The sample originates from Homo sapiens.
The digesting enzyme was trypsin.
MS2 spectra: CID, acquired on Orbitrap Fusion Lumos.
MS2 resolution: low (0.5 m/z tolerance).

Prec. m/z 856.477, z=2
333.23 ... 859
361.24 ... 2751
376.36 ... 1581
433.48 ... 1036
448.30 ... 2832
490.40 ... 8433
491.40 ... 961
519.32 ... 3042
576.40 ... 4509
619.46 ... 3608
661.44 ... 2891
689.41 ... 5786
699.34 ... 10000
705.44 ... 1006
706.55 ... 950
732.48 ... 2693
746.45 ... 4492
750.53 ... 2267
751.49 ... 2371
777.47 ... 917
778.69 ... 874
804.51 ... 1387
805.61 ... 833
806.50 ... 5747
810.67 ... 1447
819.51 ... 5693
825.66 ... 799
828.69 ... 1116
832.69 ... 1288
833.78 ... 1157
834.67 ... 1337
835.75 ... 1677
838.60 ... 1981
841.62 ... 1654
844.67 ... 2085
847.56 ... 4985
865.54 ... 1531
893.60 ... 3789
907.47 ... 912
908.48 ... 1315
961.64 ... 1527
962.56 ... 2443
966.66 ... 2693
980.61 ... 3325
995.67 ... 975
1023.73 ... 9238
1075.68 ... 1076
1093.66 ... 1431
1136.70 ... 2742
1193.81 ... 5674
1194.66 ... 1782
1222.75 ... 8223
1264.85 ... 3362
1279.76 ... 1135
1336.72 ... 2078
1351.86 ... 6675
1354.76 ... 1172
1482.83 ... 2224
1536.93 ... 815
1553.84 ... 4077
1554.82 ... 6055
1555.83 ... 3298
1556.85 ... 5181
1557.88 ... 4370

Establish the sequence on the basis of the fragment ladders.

Precursor at m/z 856.477 and 2+, hence neutral mass 1710.939 Da.

Beginning at water plus a proton (19.018), read the y ions from the C-terminus:
y1 376.36: +357.34 = K(+229.16)
y2 433.48: +57.12 = G
y3 490.40: +56.92 = G
y4 619.46: +129.06 = E
y5 732.48: +113.02 = L/I
y6 819.51: +87.03 = S
y7 966.66: +147.15 = F
y8 1023.73: +57.07 = G
y9 1136.70: +112.97 = L/I
y10 1193.81: +57.11 = G
y11 1264.85: +71.04 = A
y12 1351.86: +87.01 = S
Delta mass, final y ion to intact peptide (MH+): 360.09 = M with the terminal +229.16

Here is the b series, read from the N-terminus and starting from a proton (1.007):
b1 361.24: +360.23 = M with the terminal +229.16
b2 448.30: +87.06 = S
b3 519.32: +71.02 = A
b4 576.40: +57.08 = G
b5 689.41: +113.01 = L/I
b6 746.45: +57.04 = G
b7 893.60: +147.15 = F
b8 980.61: +87.01 = S
b9 1093.66: +113.05 = L/I
b10 1222.75: +129.09 = E
b11 1279.76: +57.01 = G
b12 1336.72: +56.96 = G
The gap from the last b ion to the whole peptide (MH+, less water) is 357.22, which corresponds to K(+229.16)

With a calculated mass of 1710.938 Da, [+229.1629]-MSAGLGFSLEGGK[+229.1629] is the matched peptide. Telling L from I takes more than these masses.

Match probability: 0.99
Fragment annotation: a1 at 333.23 | b1 at 361.24 | y1 at 376.36 | y2 at 433.48 | b2 at 448.30 | y3 at 490.40 | b3 at 519.32 | b4 at 576.40 | y4 at 619.46 | a5 at 661.44 | b5 at 689.41 | y5 at 732.48 | b6 at 746.45 | y6 at 819.51 | parent-H2O++ at 847.56 | a7 at 865.54 | b7 at 893.60 | b8-H2O at 962.56 | y7 at 966.66 | b8 at 980.61 | y8 at 1023.73 | b9-H2O at 1075.68 | b9 at 1093.66 | y9 at 1136.70 | y10 at 1193.81 | y10 13C at 1194.66 | b10 at 1222.75 | y11 at 1264.85 | b11 at 1279.76 | b12 at 1336.72 | y12 at 1351.86